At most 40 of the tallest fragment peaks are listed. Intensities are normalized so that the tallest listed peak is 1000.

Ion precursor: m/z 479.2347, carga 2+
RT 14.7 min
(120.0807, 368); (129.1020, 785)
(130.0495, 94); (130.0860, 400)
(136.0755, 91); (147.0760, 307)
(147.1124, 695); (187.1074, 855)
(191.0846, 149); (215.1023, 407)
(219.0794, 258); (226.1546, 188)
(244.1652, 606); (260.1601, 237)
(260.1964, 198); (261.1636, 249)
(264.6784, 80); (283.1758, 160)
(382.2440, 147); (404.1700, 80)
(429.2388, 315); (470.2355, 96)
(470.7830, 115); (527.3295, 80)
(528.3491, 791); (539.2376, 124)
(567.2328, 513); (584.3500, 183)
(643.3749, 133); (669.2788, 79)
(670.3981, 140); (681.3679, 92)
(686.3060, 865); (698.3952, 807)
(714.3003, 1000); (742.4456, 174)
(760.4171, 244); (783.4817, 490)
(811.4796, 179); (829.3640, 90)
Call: RC[+57.0215]SYFPK
Assignment confidence: confident, 98%
Theoretical neutral mass: 956.4538 Da | Bonds covered: 4 of 6 | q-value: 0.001 | Observed mass: 956.455 Da
Matched peaks: 714.3003 = b5; 686.3060 = a5; 129.1020 = y1-H2O; 147.1124 = y1; 244.1652 = y2; 567.2328 = b4; 130.0860 = y1-NH3; 120.0807 = immonium F; 226.1546 = y2-H2O; 539.2376 = a4; 136.0755 = immonium Y; 404.1700 = b3

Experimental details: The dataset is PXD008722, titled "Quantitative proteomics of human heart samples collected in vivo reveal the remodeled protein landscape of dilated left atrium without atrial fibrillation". The biological material was derived from Homo sapiens. Conditions of this sample: material: right atrium biopsy; clinical group: mitral valve regurgitation; fraction: 12. Protein digestion was performed with trypsin. MS2 spectra: HCD, acquired on Q Exactive.